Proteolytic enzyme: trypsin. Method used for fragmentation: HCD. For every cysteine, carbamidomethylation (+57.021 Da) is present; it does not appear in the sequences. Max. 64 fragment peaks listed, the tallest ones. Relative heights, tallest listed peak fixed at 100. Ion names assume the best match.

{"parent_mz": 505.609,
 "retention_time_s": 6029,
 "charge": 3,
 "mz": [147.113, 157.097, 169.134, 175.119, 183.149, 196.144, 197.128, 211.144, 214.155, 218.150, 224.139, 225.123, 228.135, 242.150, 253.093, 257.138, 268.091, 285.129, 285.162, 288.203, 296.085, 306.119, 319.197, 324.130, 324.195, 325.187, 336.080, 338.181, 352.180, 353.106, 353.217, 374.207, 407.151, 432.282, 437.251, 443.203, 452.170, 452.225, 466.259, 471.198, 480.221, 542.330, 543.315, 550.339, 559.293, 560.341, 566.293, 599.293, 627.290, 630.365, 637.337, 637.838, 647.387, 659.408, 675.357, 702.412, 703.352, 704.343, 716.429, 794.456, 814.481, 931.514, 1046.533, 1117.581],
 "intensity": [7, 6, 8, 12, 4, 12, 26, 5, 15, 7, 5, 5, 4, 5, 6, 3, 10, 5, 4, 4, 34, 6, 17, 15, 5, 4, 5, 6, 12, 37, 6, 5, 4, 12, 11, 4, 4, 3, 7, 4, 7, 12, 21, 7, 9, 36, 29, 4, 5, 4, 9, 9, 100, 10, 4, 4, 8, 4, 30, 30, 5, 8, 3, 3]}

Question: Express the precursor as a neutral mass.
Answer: A neutral mass of 1513.805 Da follows from (m/z − 1.00728) × 3.

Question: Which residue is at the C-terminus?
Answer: The residue is arginine (R).

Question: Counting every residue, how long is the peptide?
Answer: It has 13 residues.

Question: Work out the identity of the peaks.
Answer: y(1) at 175.119, y(3) at 437.251, y(4) at 550.339, y(5) at 647.387, y(5)^2+ at 324.195, y(6) at 794.456, y(7) at 931.514, y(7)^2+ at 466.259, y(8) at 1046.533, y(9) at 1117.581, y(9)^2+ at 559.293, y(11)^2+ at 637.337, b(2) at 242.150, y(5)-NH3 at 630.365, b(2)-H2O at 224.139, b(2)-NH3 at 225.123, b(6)-H2O at 566.293, b(7)-H2O at 703.352, b(7)-NH3 at 704.343, b(7)-H2O^2+ at 352.180, a(2) at 214.155, int GV at 157.097, int PL-CO at 183.149, int PL at 211.144, int GVA at 228.135, int DH at 253.093, int ADH at 324.130, int PLY at 374.207, int ADHF at 471.198, y(11)^2+ iso1 at 637.838

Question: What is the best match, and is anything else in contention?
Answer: QIGVADHFPLYVR
P(correct): 99%

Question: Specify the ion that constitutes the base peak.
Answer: That peak, m/z 647.387, is y(5): the last 5 residues (PLYVR), charge 1+.

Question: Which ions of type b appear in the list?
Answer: b2.

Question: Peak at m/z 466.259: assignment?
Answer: At m/z 466.259 the ion is y(7)^2+, which denotes the last 7 residues (HFPLYVR), charge 2+.